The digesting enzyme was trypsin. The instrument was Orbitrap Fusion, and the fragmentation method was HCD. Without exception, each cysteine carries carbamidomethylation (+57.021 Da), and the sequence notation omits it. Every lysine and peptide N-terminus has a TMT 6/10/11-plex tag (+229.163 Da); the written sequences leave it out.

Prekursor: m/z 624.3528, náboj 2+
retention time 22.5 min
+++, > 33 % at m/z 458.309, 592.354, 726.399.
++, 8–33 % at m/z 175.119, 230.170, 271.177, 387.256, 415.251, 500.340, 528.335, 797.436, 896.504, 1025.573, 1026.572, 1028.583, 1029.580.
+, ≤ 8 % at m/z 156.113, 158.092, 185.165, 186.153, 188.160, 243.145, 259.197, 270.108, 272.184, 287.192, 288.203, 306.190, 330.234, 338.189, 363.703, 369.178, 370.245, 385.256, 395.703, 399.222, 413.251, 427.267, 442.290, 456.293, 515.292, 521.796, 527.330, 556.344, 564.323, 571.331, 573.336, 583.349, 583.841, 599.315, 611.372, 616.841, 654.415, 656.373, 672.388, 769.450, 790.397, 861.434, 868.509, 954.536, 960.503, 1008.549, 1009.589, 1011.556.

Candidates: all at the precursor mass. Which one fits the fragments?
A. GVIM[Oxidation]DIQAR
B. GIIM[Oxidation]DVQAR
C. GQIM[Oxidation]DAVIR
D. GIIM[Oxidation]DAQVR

GQIM[Oxidation]DAVIR, candidate C.

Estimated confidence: near certain, 99%
Peak labels: 158.092 y1-NH3 | 175.119 y1 | 230.170 tag ion | 259.197 a1 | 271.177 y2-NH3 | 287.192 b1 | 288.203 y2 | 370.245 y3-NH3 | 387.256 a2 | 399.222 DAVI internal | 415.251 b2 | 458.309 y4 | 500.340 a3 | 528.335 b3 | 573.336 y5 | 592.354 precursor-CH4SO 2+ | 611.372 b4-CH4SO | 656.373 y6-CH4SO | 726.399 b5-CH4SO | 790.397 b5 | 797.436 b6-CH4SO | 861.434 b6 | 896.504 b7-CH4SO | 960.503 b7 | 1009.589 b8-CH4SO